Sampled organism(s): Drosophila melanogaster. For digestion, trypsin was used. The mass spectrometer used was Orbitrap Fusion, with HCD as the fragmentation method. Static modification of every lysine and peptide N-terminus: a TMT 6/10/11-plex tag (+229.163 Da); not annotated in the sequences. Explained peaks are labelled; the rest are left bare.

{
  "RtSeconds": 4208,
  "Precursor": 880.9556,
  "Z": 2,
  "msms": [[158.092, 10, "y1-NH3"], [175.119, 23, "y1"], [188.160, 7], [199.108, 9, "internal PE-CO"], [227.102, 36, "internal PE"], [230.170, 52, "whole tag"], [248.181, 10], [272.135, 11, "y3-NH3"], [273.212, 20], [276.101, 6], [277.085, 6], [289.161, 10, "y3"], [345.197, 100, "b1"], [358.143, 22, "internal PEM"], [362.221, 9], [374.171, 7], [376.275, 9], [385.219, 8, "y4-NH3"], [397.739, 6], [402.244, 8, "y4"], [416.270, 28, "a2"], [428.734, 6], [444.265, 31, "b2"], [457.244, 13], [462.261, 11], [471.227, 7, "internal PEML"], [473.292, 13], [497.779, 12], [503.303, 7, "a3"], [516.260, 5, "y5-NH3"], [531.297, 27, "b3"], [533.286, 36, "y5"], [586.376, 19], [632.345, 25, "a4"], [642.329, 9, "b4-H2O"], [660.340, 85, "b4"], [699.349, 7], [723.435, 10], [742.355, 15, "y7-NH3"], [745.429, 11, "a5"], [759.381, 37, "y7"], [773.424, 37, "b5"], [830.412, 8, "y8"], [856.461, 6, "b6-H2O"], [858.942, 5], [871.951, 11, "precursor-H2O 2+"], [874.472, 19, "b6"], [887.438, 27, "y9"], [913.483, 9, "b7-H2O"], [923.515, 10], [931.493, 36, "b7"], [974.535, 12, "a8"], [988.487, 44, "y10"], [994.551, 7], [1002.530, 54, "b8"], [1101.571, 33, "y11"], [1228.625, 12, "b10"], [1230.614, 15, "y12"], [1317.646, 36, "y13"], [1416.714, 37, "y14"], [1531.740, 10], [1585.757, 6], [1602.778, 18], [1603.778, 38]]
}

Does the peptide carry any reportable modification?
No modification to report.

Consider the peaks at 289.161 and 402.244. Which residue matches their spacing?
The difference is 113.083, which corresponds to leucine or isoleucine (L/I), residue mass 113.084.

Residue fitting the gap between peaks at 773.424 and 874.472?
The gap equals 101.048 and corresponds to threonine (T), which has a residue mass of 101.048.

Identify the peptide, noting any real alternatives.
DVSEITGAPEMLGGR
Chance of being right: 99%